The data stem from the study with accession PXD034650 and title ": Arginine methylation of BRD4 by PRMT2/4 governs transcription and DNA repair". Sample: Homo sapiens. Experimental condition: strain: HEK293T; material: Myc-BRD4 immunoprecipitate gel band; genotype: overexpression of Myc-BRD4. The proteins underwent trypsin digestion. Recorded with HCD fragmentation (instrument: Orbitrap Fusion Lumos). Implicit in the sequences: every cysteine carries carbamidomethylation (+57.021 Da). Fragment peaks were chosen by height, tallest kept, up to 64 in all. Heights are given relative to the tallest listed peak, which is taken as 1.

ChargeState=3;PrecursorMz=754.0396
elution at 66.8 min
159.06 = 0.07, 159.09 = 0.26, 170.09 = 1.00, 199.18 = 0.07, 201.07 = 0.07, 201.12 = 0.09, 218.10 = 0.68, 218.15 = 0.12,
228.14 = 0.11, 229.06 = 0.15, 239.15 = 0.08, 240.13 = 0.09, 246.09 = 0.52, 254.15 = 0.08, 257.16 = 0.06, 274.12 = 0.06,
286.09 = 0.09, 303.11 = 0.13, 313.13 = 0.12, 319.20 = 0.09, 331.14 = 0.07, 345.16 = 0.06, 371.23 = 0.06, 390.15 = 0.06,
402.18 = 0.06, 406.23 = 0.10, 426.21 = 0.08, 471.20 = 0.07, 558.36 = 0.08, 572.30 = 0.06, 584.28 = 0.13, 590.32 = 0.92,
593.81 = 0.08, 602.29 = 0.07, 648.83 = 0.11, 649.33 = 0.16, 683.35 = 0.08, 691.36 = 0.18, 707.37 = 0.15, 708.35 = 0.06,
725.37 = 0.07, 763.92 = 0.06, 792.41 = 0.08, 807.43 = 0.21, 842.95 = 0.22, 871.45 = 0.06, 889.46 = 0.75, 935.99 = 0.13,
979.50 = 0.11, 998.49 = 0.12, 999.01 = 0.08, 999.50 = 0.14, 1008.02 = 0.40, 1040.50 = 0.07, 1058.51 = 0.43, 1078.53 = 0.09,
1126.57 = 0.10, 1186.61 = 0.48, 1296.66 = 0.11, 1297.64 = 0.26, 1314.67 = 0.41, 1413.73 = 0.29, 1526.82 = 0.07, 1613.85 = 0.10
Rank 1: no peptide assigned